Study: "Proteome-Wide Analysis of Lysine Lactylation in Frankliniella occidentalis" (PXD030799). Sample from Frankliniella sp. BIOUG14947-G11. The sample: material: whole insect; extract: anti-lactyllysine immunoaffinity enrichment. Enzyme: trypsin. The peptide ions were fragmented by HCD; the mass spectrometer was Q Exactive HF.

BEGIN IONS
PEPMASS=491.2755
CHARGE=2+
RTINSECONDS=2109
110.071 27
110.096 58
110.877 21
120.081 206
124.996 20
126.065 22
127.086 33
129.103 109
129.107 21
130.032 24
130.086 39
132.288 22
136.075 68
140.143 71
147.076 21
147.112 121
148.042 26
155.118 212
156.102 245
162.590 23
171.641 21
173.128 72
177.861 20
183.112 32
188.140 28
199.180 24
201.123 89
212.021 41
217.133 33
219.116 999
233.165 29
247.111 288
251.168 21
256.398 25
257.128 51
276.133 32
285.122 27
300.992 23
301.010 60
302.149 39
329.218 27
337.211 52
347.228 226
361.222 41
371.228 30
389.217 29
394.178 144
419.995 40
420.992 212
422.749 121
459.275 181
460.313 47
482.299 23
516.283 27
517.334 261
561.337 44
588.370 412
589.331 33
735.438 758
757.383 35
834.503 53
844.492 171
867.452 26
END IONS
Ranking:
* M(ox)VFAGLK(lac)K	0.90
From protein: Cytochrome c (LOC113208217, A0A6J1SQZ1)
Protein positions: 85-92
Stretches of unproven order: none
Identified fragments: 120.081 imm(F) | 129.103 y1-H2O | 130.086 y1-NH3 | 147.112 y1 | 183.112 b2-CH4SO | 219.116 a2 | 247.111 b2 | 276.133 int FAG | 329.218 y2-H2O | 347.228 y2 | 371.228 int GLK(lac) | 389.217 int FAGL | 394.178 b3 | 459.275 precursor-CH4SO^2+ | 460.313 y3 | 517.334 y4 | 588.370 y5 | 735.438 y6 | 834.503 y7